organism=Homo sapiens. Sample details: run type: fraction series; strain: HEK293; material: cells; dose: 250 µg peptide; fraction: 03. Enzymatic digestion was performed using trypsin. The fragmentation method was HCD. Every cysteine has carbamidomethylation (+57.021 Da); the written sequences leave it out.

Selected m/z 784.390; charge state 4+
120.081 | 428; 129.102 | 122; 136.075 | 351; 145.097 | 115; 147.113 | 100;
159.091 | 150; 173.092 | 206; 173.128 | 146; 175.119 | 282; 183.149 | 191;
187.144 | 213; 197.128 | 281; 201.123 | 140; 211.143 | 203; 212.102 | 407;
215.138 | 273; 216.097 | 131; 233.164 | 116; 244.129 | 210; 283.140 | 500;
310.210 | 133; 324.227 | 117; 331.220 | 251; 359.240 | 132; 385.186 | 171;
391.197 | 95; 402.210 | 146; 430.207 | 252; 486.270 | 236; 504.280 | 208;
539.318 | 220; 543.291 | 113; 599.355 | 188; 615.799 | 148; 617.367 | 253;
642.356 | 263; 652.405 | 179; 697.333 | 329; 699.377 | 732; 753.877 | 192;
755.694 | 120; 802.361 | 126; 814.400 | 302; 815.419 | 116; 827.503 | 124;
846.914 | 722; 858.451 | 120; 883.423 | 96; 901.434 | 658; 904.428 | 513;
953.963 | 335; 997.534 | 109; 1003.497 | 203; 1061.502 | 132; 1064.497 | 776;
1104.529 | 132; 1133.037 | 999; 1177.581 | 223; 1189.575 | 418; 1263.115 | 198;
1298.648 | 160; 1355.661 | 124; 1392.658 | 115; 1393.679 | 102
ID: ITIPNAFIGSDVVDWLYHNVEGFTDRR (very likely)
Mods: none
Molecular formula: C143H212N38O42
Calculated monoisotopic mass: 3133.5621 Da
Share of listed intensity explained: 55%
From protein: Segment polarity protein dishevelled homolog DVL-3 (DVL3, Q92997)
Species: Homo sapiens
Neutral mass: 3133.531 Da
Interpreted peaks:
| m/z | ion |
|---|---|
| 175.119 | y1 +R |
| 331.220 | y2 +R |
| 615.799 | y10²⁺ |
| 697.333 | y11²⁺ +Y |
| 753.877 | y12²⁺ +L |
| 846.914 | y13²⁺ +W |
| 904.428 | y14²⁺ +D |
| 953.963 | y15²⁺ +V |
| 1003.497 | y16²⁺ +V |
| 1104.529 | y18²⁺ +SD |
| 1133.037 | y19²⁺ +G |
| 755.694 | y19³⁺ |
| 1189.575 | y20²⁺ +I |
| 1263.115 | y21²⁺ +F |
| 1355.661 | y23²⁺ +NA |
| 215.138 | b2 +IT |
| 539.318 | b5 +IPN |
| 197.128 | b2-H2O |
| 310.210 | b3-H2O |
| 997.534 | b10-NH3 |
| 187.144 | a2 |
| 183.149 | int. IP-CO |
| 211.143 | int. IP |
| 212.102 | int. PN |
| 283.140 | int. PNA |
| 430.207 | int. PNAF |
| 543.291 | int. PNAFI |
| 120.081 | imm F |
| 136.075 | imm Y |
| 159.091 | imm W |